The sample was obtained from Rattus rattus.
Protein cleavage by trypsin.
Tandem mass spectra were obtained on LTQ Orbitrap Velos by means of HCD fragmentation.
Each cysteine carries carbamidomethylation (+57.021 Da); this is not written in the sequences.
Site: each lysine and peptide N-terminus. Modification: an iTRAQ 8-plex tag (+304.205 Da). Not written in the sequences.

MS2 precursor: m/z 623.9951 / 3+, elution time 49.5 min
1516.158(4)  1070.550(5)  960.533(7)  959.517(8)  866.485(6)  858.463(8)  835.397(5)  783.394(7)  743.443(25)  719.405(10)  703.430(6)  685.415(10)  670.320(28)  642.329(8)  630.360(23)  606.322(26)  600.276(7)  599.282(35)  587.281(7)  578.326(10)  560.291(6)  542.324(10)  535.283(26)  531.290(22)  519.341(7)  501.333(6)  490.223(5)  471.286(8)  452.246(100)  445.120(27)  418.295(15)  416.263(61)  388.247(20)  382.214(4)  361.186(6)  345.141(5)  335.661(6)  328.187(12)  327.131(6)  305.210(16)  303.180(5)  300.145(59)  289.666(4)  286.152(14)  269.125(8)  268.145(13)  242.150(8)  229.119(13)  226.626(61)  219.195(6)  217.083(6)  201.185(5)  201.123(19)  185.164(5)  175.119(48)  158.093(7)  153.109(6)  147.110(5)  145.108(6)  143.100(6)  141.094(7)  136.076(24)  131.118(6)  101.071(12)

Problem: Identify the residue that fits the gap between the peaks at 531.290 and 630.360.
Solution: The residue mass of valine (V) is 99.068, which matches the gap of 99.070.

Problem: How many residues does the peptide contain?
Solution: It contains 13 residues.

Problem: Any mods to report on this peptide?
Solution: Yes, the peptide has oxidation on M1 and oxidation on M2.

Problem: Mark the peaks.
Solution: 175.119 [y1], 303.180 [y2], 416.263 [y3], 531.290 [y4], 630.360 [y5], 743.443 [y6], 858.463 [y7], 959.517 [y8], 452.246 [b1], 599.282 [b2], 670.320 [b3], 783.394 [b4], 158.093 [y1-NH3], 286.152 [y2-NH3], 1070.550 [y9-NH3], 535.283 [y9-H2O++], 606.322 [b3-CH4SO], 719.405 [b4-CH4SO], 642.329 [a3], 201.123 [internal DI-CO], 217.083 [internal TD], 229.119 [internal DI], 242.150 [internal LQ], 327.131 [internal QTD-H2O], 328.187 [internal DIV], 345.141 [internal QTD], 101.071 [Imm-Q], 305.210 [cleaved tag], 600.276 [b2 13C], 960.533 [y8 13C]

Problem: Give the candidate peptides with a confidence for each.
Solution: M[+15.9949]M[+15.9949]ALQTDIVDLQR
Probability correct: 99%

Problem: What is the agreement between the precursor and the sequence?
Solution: The calculated m/z comes out at 623.9954, for an error of -0.4 ppm.

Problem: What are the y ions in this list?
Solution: y1, y2, y3, y4, y5, y6, y7 and y8.